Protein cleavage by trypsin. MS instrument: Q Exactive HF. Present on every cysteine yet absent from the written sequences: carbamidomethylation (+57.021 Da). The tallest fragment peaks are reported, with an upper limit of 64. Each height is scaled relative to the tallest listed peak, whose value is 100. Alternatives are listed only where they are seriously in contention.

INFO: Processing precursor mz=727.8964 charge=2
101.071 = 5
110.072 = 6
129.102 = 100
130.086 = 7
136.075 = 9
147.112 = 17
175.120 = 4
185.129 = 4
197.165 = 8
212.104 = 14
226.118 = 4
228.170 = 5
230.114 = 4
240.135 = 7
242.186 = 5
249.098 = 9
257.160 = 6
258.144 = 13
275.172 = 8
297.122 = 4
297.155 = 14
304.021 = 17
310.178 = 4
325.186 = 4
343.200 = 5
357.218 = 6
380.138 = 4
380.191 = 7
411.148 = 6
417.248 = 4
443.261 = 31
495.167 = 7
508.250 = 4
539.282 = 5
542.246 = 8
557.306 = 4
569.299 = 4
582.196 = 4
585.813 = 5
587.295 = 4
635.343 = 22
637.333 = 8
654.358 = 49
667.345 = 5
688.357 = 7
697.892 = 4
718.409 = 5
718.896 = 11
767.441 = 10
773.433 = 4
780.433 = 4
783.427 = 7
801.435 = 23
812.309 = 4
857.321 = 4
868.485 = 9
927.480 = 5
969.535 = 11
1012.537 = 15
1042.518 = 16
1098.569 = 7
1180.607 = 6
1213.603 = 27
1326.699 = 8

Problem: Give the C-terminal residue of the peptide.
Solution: Lysine (K)

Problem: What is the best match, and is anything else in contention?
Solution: KIDETTLPNPAQK 99%

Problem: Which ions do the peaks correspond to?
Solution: imm Q 101.071; y1-H2O 129.102; y1-NH3 130.086; y1 147.112; internal PN 212.104; b2 242.186; y2-H2O 257.160; y2-NH3 258.144; y2 275.172; internal PAQ 297.155; internal LPN 325.186; b3 357.218; internal PNPA 380.191; y4 443.261; internal PNPAQ 508.250; y5 557.306; b5-H2O 569.299; b5 587.295; y6-NH3 637.333; y6 654.358; b6 688.357; prec-H2O^2 718.896; y7 767.441; b7-H2O 783.427; b7 801.435; y8 868.485; y9 969.535; b9 1012.537; y10 1098.569; b11 1180.607; y11 1213.603; y12 1326.699

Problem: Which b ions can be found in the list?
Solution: b2, b3, b5, b6, b7, b9 and b11.

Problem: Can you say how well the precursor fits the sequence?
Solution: The error is +0.4 ppm relative to the theoretical m/z of 727.8961.

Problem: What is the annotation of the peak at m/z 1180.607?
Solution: m/z: 1180.607 | Ion: b11 | Description: the first 11 residues (KIDETTLPNPA), charge 1+

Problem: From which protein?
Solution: Coproporphyrinogen-III oxidase (hemN_1, A0AAI8QFA6), residues 255 to 267.